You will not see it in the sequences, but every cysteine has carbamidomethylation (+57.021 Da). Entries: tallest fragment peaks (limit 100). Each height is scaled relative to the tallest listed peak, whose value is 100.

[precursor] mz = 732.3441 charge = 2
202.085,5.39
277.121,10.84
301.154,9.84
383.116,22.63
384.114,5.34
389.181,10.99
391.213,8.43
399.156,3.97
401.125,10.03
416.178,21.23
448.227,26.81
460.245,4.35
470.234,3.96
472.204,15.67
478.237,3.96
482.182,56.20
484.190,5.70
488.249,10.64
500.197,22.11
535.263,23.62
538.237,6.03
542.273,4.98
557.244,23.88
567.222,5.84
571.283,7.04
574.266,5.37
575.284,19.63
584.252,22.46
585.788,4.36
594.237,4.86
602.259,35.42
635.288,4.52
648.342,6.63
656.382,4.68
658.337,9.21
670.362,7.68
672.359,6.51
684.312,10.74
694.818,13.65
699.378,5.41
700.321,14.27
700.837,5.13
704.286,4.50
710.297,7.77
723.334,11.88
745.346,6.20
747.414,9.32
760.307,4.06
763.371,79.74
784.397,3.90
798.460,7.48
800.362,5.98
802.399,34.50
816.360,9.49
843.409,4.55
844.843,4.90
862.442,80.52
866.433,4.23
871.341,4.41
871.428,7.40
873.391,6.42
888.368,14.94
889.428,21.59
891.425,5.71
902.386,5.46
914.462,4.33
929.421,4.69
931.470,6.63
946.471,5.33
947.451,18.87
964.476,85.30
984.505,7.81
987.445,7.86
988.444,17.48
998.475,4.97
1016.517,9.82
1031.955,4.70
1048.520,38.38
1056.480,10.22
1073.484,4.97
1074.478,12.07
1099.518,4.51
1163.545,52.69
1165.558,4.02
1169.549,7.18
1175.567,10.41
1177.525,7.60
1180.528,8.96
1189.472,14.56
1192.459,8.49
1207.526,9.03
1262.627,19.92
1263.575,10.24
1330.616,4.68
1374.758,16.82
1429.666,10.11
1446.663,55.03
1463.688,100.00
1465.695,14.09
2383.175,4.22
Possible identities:
- SNVDWVDLSGPM[Oxidation]K, probability 0.95
Monoisotopic mass: 1462.6762 Da | Cleavages seen: 9 of 12
Assigned peaks: 202.09 [b2]; 277.12 [y2-NH3]; 301.15 [b3]; 399.16 [b4-NH3]; 416.18 [b4]; 448.23 [y4]; 535.26 [y5]; 574.27 [a5]; 584.25 [b5-H2O]; 602.26 [b5]; 648.34 [y6]; 684.31 [b6-NH3]; 723.33 [parent-H2O++]; 745.35 [y7-H2O]; 763.37 [y7]; 816.36 [b7]; 862.44 [y8]; 929.42 [b8]; 998.48 [b9-H2O]; 1048.52 [y9]; 1056.48 [b10-NH3]; 1073.48 [b10]; 1163.55 [y10]; 1262.63 [y11]; 1463.69 [parent]

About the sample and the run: Sample: Phytophthora nicotianae. Sample conditions: material: zoospore flagella membrane fraction; time: zoospore stage; medium: V8 liquid medium, then 2% water agar for 7 days, zoospores released in water; extract: membrane-enriched (Mem-PER), SDS-PAGE gel band in-gel tryptic digest. The enzyme used for digestion was trypsin. Source instrument: timsTOF Pro.